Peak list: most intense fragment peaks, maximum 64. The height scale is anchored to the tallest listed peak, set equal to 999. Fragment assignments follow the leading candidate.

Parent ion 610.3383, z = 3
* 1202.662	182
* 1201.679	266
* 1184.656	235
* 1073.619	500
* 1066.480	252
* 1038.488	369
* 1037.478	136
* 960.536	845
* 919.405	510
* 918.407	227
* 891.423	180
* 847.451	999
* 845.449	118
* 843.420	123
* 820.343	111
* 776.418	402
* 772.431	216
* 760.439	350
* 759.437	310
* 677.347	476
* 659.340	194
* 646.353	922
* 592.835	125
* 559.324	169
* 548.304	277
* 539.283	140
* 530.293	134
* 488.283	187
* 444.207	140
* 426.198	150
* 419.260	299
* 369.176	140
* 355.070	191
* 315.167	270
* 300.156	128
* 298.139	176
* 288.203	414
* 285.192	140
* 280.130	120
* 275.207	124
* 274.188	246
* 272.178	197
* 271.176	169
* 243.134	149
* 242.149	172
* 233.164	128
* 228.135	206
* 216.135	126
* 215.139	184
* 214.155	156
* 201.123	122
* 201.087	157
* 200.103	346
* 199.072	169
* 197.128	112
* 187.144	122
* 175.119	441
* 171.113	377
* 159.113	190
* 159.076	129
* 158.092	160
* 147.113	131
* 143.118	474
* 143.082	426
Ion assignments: y1+ +K (147.113); y2+ +K (275.207); y4+ +GS (419.260); y5+ +E (548.304); y6+ +E (677.347); y7+ +V (776.418); y8+ +A (847.451); y9+ +L (960.536); y10+ +I (1073.619); y11+ +Q (1201.679); b2+ +AA (143.082); b3+ +G (200.103); y5-H2O+ (530.293); y6-H2O+ (659.340); y11-NH3+ (1184.656); y11-NH3++ (592.835); AGL internal (242.149); GLE internal (300.156); SVQ internal (315.167); ESVQ internal (444.207)
Leading candidate: AAGLESVQILAVEEGSKK 0.99
PTMs: none
Molecular formula: C79H137N21O28
Theoretical neutral mass: 1827.9942 Da
Precursor mass error: -0.6 ppm
Share of listed intensity explained: 40%
Bond coverage: 12 of 17
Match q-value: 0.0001
Organism: Madurella mycetomatis
Order taken from the database: L4-V7, G15-S16

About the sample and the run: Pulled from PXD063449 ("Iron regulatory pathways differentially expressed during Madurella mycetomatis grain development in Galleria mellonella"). Derived from Madurella mycetomatis. Madurella mycetomatis grain formation was studied in a Galleria mellonella larval infection model by transcriptomics. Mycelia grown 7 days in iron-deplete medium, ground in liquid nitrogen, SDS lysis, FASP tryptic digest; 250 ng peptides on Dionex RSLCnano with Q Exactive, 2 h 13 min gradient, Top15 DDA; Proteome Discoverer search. Experimental condition: strain: MM55; material: mycelia; treatment: iron limitation; time: 7 days; medium: iron-deplete yeast nitrogen base with glucose and glutamine, pH 6.5; extract: SDS lysate, FASP tryptic digest. Proteins were proteolysed with trypsin. Spectra from Q Exactive, fragmentation method HCD.